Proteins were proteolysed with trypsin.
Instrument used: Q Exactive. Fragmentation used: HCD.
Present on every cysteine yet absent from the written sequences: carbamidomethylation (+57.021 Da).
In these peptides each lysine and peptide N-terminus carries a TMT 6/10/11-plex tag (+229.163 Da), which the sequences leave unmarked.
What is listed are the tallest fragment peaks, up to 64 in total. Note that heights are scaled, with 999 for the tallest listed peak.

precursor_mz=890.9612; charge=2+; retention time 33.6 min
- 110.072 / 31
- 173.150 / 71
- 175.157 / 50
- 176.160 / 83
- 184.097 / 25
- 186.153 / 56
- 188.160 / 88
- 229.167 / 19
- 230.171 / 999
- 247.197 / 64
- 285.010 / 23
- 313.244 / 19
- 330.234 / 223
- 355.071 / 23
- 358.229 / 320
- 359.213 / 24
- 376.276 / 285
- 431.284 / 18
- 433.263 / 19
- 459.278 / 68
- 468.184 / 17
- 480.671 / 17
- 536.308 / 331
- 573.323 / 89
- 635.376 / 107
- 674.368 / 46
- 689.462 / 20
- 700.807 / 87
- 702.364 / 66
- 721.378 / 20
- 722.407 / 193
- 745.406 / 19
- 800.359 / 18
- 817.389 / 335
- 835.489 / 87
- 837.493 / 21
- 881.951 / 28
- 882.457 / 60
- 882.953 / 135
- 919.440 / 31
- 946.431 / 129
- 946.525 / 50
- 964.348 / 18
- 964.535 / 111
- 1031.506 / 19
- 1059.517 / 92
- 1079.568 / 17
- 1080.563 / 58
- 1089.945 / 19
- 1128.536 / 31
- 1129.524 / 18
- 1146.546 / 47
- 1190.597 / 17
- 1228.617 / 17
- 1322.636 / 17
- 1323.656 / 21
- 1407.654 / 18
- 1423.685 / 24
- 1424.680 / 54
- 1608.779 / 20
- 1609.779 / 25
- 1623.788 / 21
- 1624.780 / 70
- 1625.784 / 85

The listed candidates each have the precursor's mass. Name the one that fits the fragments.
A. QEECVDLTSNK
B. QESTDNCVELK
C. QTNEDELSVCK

Choice C, QTNEDELSVCK.

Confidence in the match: high
Peak labels: 230.171 = whole tag | 817.389 = b5 | 536.308 = y2 | 358.229 = b1 | 376.276 = y1 | 330.234 = a1 | 722.407 = y4 | 946.431 = b6 | 964.535 = y6 | 635.376 = y3 | 1059.517 = b7 | 573.323 = b3 | 835.489 = y5 | 459.278 = b2 | 702.364 = b4 | 882.457 = precursor-NH3 2+ | 946.525 = y6-H2O | 1146.546 = b8 | 674.368 = a4 | 1128.536 = b8-H2O | 881.951 = precursor-H2O 2+ | 1423.685 = y10 | 800.359 = b5-NH3 | 431.284 = a2 | 1129.524 = b8-NH3 | 1079.568 = y7 | 1322.636 = y9 | 1190.597 = y8-H2O